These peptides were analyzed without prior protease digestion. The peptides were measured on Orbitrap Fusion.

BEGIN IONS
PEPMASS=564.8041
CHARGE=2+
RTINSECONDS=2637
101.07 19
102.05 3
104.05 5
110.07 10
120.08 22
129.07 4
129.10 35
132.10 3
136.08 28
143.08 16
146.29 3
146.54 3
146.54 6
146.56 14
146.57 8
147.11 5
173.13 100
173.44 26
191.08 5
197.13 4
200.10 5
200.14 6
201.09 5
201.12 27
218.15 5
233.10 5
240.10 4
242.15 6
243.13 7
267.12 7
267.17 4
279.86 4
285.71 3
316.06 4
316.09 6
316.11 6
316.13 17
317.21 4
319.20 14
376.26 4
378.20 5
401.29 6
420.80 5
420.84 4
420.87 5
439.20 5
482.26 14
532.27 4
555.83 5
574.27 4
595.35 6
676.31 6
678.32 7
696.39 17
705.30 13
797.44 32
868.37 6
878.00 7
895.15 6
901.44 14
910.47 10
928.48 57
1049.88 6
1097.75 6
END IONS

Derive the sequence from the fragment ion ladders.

The precursor at m/z 564.8041, charge 2+, has a neutral mass of 1127.594 Da.

Series: y; read from: C-terminus; start: water plus a proton (19.018):
y1 147.11: +128.09 = K
y2 218.15: +71.04 = A
y3 319.20: +101.05 = T
y4 482.26: +163.06 = Y
y5 595.35: +113.09 = L/I
y6 696.39: +101.04 = T
y7 797.44: +101.05 = T
y8 928.48: +131.04 = M
Between the last y ion and the whole peptide (MH+): 200.12 = tentatively L/I + S, or T + V, order unknown

Combined: <200.12>MTTLYTAK. These steps give only the mass of each gap. Read L as L or I.

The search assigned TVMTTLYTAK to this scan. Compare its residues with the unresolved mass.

Gap 200.12 -> TV (200.116)
The whole peptide comes to 1127.590 Da, against 1127.594 measured.

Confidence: 99%
Peak labels:
104.05 imm. M
129.10 y1-H2O
136.08 imm. Y
147.11 y1
173.13 a2
200.14 y2-H2O
201.12 b2
218.15 y2
233.10 int(MT)
319.20 y3
378.20 int(TLY)
482.26 y4
595.35 y5
696.39 y6
797.44 y7
910.47 y8-H2O
928.48 y8